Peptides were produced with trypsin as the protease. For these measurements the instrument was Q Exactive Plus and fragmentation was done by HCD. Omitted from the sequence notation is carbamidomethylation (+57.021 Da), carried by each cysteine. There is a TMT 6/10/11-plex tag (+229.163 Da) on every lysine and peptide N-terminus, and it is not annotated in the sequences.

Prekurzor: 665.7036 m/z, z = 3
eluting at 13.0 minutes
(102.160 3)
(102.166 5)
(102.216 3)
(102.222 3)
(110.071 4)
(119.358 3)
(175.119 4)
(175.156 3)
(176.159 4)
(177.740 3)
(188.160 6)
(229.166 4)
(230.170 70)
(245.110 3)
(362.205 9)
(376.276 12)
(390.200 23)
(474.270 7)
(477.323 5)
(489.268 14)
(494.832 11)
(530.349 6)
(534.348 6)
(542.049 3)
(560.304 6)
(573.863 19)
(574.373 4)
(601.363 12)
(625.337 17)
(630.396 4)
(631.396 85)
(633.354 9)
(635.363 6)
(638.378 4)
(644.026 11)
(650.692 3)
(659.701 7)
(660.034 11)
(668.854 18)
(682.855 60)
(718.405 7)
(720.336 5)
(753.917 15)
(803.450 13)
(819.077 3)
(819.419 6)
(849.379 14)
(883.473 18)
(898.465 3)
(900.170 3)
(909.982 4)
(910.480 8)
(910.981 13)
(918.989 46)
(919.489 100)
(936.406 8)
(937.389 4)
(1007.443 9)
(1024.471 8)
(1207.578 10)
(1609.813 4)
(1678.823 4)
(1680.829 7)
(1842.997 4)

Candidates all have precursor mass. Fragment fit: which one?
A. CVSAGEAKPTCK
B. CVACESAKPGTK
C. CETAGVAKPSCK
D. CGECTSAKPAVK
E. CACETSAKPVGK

CVACESAKPGTK, choice B.

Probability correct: 99%
Fragment assignments: tag ion = 230.170, a1 = 362.205, y1 = 376.276, b1 = 390.200, y2 = 477.323, b2 = 489.268, y5^2 = 494.832, y6^2 = 530.349, y3 = 534.348, b3 = 560.304, y7^2 = 573.863, y4 = 631.396, y8^2 = 638.378, prec-18^3 = 659.701, prec-17^3 = 660.034, b8^2 = 682.855, y9^2 = 718.405, b4 = 720.336, y10^2 = 753.917, y11^2 = 803.450, b5 = 849.379, b6 = 936.406, b7 = 1007.443